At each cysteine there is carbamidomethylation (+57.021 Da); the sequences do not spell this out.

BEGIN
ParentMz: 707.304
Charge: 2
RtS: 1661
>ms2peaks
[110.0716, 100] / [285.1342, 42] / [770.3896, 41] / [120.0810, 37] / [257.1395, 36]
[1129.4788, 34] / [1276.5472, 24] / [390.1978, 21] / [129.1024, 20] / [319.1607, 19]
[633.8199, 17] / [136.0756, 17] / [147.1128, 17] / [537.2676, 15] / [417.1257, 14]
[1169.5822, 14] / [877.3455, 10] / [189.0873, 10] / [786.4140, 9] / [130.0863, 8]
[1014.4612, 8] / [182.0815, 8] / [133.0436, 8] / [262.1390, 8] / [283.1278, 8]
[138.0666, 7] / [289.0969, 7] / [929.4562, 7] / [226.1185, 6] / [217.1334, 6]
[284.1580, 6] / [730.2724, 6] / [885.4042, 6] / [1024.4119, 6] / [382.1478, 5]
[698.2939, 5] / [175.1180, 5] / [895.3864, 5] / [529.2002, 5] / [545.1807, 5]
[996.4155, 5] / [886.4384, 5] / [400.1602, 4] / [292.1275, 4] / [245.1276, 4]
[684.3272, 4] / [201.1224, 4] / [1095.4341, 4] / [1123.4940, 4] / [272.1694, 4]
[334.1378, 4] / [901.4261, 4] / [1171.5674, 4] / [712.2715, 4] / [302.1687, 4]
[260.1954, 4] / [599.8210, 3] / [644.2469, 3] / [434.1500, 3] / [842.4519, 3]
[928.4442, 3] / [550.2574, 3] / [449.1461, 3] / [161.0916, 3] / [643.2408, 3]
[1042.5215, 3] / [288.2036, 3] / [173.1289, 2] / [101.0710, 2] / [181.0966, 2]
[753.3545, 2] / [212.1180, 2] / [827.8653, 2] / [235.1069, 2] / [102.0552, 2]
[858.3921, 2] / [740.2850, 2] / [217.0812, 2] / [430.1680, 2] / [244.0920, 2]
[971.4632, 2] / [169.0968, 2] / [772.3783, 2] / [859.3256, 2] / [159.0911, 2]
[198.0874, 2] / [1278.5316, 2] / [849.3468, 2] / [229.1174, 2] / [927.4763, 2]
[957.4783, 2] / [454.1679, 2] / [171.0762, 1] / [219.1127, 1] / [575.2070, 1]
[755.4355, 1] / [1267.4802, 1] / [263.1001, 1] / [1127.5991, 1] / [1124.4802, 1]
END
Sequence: HFDENSFFAGDK
P(correct): 99%
Modifications: none | Formula: C64H84N16O21 | Explained intensity: 60% | Backbone bonds with an ion: 11 of 11 | From protein: ERO1-like protein alpha (ERO1A, Q96HE7) | Position in protein: 357-368 | Species: Homo sapiens | Residues whose order the peaks leave open: none
Annotation:
m/z 147.1128: y1
m/z 262.1390: y2
m/z 319.1607: y3
m/z 390.1978: y4
m/z 537.2676: y5
m/z 684.3272: y6
m/z 885.4042: y8
m/z 1014.4612: y9
m/z 1129.4788: y10
m/z 1276.5472: y11
m/z 285.1342: b2
m/z 400.1602: b3
m/z 529.2002: b4
m/z 643.2408: b5
m/z 730.2724: b6
m/z 877.3455: b7
m/z 1024.4119: b8
m/z 1095.4341: b9
m/z 1267.4802: b11
m/z 129.1024: y1-H2O
m/z 130.0863: y1-NH3
m/z 753.3545: y7-H2O
m/z 382.1478: b3-H2O
m/z 712.2715: b6-H2O
m/z 859.3256: b7-H2O
m/z 430.1680: b7-H2O^2+
m/z 257.1395: a2
m/z 849.3468: a7
m/z 996.4155: a8
m/z 698.2939: parent-H2O^2+
m/z 219.1127: internal FA
m/z 235.1069: internal SF
m/z 244.0920: internal EN
m/z 263.1001: internal FD
m/z 102.0552: immonium E
m/z 110.0716: immonium H
m/z 120.0810: immonium F

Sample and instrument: The sample analysed here came from Homo sapiens. Frag. method: HCD.